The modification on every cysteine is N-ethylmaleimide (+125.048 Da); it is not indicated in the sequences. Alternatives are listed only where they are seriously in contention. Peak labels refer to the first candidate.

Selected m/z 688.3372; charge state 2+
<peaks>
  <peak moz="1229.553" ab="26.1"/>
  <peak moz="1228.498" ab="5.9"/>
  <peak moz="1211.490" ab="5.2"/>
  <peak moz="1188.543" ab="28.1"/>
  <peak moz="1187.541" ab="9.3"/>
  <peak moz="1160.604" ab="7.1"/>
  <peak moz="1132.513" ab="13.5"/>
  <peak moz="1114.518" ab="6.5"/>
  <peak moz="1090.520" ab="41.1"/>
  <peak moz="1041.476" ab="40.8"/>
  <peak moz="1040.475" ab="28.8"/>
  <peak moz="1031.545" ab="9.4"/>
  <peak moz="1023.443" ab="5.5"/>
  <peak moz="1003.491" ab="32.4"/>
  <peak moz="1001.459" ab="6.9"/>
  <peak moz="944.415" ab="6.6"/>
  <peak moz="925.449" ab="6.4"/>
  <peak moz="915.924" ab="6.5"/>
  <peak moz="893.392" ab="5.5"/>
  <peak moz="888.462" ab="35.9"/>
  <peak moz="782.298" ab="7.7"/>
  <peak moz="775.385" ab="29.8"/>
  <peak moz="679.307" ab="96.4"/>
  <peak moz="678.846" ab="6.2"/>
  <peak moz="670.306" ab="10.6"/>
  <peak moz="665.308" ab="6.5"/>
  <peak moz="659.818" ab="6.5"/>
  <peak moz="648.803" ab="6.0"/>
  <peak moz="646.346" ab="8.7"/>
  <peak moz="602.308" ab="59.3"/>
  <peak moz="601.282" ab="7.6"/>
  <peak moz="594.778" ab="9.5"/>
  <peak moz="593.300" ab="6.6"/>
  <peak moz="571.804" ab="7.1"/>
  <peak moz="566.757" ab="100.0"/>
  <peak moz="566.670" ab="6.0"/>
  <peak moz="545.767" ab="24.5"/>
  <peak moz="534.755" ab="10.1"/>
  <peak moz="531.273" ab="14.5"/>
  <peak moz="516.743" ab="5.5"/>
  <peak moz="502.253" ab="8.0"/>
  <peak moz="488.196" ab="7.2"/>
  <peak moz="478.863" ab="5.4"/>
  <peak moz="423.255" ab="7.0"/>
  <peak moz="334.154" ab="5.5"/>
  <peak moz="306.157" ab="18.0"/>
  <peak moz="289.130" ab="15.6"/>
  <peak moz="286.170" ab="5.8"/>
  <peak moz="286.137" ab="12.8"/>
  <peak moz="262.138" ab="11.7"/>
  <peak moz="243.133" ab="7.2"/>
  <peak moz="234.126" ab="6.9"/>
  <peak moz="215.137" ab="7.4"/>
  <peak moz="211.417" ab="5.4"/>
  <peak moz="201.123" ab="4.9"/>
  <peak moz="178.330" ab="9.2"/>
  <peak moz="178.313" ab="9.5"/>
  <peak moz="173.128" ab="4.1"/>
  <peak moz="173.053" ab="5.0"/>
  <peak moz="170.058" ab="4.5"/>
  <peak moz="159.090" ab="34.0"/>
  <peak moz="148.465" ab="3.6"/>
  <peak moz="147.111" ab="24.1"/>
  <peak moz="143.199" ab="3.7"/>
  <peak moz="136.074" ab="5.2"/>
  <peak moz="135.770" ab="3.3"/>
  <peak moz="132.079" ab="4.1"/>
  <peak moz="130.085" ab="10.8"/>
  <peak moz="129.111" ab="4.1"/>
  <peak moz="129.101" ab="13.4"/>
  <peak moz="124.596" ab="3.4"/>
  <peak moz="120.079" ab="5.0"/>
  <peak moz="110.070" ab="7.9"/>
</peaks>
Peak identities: 147.111 y1, 262.138 y2, 646.346 y5, 775.385 y6, 888.462 y7, 1003.491 y8, 502.253 y8²⁺, 1090.520 y9, 545.767 y9²⁺, 602.308 y10²⁺, 659.818 y11²⁺, 173.053 b2, 286.137 b3, 488.196 b5, 601.282 b6, 1001.459 b9, 1114.518 b10, 1229.553 b11, 129.101 y1-H2O, 130.085 y1-NH3, 593.300 y10-H2O²⁺, 129.111 immonium R
Proposed peptide: GDLSDLEDRLDK
Certainty: 0.99
Molecular formula: C56H94N16O24
Error: -2.1 ppm
Bond coverage: 10 of 11

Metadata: Organisms in this study: Yarrowia lipolytica and Rhodotorula toruloides. Recorded for this sample: strain: IFO0880; material: cells; method: label-free data-dependent acquisition, Orbitrap Fusion Lumos. Proteolysis was carried out with trypsin. The method of fragmentation was HCD.